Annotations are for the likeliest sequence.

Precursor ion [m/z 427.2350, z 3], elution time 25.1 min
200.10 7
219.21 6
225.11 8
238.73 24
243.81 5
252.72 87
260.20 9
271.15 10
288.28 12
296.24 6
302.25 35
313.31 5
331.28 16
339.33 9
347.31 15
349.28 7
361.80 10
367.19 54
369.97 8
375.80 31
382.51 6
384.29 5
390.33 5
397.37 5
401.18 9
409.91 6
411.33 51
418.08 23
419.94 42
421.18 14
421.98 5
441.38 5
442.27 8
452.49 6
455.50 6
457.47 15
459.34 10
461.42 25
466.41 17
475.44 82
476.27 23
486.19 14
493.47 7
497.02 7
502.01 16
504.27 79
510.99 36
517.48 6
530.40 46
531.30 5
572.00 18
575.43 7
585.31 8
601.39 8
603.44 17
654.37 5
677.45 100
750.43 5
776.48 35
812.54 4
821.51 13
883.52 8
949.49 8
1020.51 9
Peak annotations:
  260.20 y(2)+
  331.28 y(3)+
  459.34 y(4)+
  530.40 y(5)+
  677.45 y(6)+
  339.33 y(6)++
  776.48 y(7)+
  457.47 y(8)++
  572.00 y(11)++
  225.11 b(2)+
  296.24 b(3)+
  367.19 b(4)+
  504.27 b(5)+
  252.72 b(5)++
  603.44 b(6)+
  302.25 b(6)++
  750.43 b(7)+
  375.80 b(7)++
  821.51 b(8)+
  411.33 b(8)++
  949.49 b(9)+
  475.44 b(9)++
  1020.51 b(10)+
  510.99 b(10)++
  313.31 y(3)-H2O+
  441.38 y(4)-H2O+
  442.27 y(4)-NH3+
  349.28 b(4)-H2O+
  486.19 b(5)-H2O+
  585.31 b(6)-H2O+
  466.41 b(9)-H2O++
  502.01 b(10)-H2O++
  531.30 y(5)+ iso1
Top hit: HSAAHVFAQALK
Est. probability: 0.99
PTMs: none
Molecular formula: C58H90N18O15
Precursor error: -0.1 ppm
Matched intensity: 72%
Bond coverage: 10 of 11
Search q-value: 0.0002

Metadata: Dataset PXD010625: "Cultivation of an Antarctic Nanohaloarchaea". Sample conditions: run type: fraction series; organism: Candidatus Nanohaloarchaeum antarcticus with Halorubrum lacusprofundi (enrichment co-culture); material: cells (whole cell protein extract); extract: SDS-PAGE gel slice, in-gel trypsin digest; fraction: gel slice 95-175 kDa. Protein cleavage by trypsin. Instrument for these spectra: Orbitrap Fusion Lumos. The fragment scans are low resolution (about ±0.5 m/z).